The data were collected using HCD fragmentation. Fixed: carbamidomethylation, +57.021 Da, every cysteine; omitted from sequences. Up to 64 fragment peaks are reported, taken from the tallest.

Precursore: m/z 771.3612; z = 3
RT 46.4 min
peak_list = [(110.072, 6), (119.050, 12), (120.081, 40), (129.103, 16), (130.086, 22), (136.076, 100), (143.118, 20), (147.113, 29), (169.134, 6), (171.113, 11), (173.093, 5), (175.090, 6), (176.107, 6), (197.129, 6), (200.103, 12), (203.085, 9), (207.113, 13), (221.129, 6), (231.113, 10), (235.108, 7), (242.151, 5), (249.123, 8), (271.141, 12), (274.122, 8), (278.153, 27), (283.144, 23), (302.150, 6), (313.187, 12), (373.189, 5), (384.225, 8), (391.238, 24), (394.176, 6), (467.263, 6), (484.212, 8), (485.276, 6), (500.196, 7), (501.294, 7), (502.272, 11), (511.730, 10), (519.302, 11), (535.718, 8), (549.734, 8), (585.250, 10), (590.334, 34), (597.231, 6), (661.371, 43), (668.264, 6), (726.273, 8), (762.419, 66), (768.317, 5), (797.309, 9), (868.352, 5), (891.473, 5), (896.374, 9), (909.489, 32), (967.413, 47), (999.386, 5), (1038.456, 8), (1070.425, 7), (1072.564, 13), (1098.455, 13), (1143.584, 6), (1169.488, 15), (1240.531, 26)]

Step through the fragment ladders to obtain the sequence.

At charge 3+, a precursor m/z of 771.3612 gives a neutral mass of 2311.062 Da.

y series, reading in from the C-terminus, initial value water plus a proton (19.018):
y1 147.113: +128.095 = K
y2 278.153: +131.040 = M
y3 391.238: +113.085 = L/I
y4 519.302: +128.064 = Q
y5 590.334: +71.032 = A
y6 661.371: +71.037 = A
y7 762.419: +101.048 = T
y8 909.489: +147.070 = F
y10 1143.584: +234.095 = a gap consistent with A + Y, or F + S, or H + P
From the last y ion up to MH+: 1168.49 = an unread stretch

b series | from N-terminus | start H+ (1.007):
b2 171.113: +170.106 = a gap consistent with A + V, or G + L/I
b 768.317: +597.204 = an unread stretch
b 896.374: +128.057 = Q
b 967.413: +71.039 = A
b 1098.455: +131.042 = M
b 1169.488: +71.033 = A
b 1240.531: +71.043 = A

Joining the ladders at b 1240.531 and y 909.489: 163.06 = Y

Combined: <gap 170.106><gap 597.204>QAMAAYFTAAQLMK. These steps give only the mass of each gap. L stands for leucine or isoleucine, which have the same mass.

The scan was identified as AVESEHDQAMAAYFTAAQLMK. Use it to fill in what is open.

- AV: calculated 170.106, observed 170.106
- ESEHD: calculated 597.203, observed 597.204
Whole peptide: calculated 2311.061 Da, measured 2311.062.

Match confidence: almost certain
Peak assignments:
- 147.113: y1
- 278.153: y2
- 391.238: y3
- 519.302: y4
- 590.334: y5
- 661.371: y6
- 762.419: y7
- 909.489: y8
- 1143.584: y10
- 171.113: b2
- 768.317: b7
- 896.374: b8
- 967.413: b9
- 484.212: b9^2+
- 1098.455: b10
- 549.734: b10^2+
- 1169.488: b11
- 585.250: b11^2+
- 1240.531: b12
- 129.103: y1-H2O
- 130.086: y1-NH3
- 502.272: y4-NH3
- 891.473: y8-H2O
- 143.118: a2
- 173.093: internal TA
- 175.090: internal AM-CO
- 200.103: internal QA
- 203.085: internal AM
- 207.113: internal AY-CO
- 221.129: internal FT-CO
- 231.113: internal FT-H2O
- 235.108: internal AY
- 242.151: internal QL
- 249.123: internal FT
- 271.141: internal AAQ
- 274.122: internal AMA
- 313.187: internal AQL
- 373.189: internal QLM
- 384.225: internal AAQL
- 110.072: imm. H
- 120.081: imm. F
- 136.076: imm. Y